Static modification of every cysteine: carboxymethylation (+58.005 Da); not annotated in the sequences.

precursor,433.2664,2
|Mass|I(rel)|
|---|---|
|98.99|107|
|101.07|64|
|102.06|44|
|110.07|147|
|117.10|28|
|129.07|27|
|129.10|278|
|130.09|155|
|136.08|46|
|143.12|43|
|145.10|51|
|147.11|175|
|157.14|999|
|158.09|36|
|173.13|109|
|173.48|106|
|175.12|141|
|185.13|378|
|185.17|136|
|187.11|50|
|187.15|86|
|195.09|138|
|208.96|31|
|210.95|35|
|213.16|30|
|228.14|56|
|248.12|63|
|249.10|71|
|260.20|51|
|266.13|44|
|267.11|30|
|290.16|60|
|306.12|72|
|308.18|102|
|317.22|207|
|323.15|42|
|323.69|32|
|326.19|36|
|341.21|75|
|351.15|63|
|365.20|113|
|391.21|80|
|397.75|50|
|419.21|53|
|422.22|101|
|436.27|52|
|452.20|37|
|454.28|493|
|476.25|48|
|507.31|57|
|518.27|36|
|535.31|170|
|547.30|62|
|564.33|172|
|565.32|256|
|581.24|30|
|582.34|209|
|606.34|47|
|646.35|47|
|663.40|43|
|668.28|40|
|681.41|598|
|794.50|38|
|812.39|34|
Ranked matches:
#1 ALVQHGLK (prob. 99%)
Modified residues: none | Mass error: +0.1 ppm | Share of listed intensity explained: 69% | Bond coverage: 7 of 7 | Precursor neutral mass: 864.518 Da | Stretches of unproven order: none
Peak identities: 157.14 [a2], 681.41 [y6], 454.28 [y4], 185.13 [b2], 129.10 [y1-H2O], 565.32 [y5-NH3], 582.34 [y5], 317.22 [y3], 147.11 [y1], 130.09 [y1-NH3], 110.07 [imm. H], 195.09 [HG internal], 185.17 [LV-CO internal], 365.20 [VQH internal], 308.18 [HGL internal], 422.22 [VQHG internal], 341.21 [y6++], 101.07 [imm. Q], 228.14 [VQ internal], 436.27 [y4-H2O], 260.20 [y2], 397.75 [y7++], 606.34 [b6], 266.13 [QH internal], 323.15 [QHG internal], 794.50 [y7], 213.16 [LV internal]

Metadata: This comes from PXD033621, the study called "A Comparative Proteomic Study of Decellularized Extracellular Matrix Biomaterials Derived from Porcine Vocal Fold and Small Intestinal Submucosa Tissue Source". This one is from Sus scrofa. Sample details: material: small intestinal submucosa; treatment: decellularized (commercial). Cleaved with trypsin. Data were collected on Orbitrap Fusion.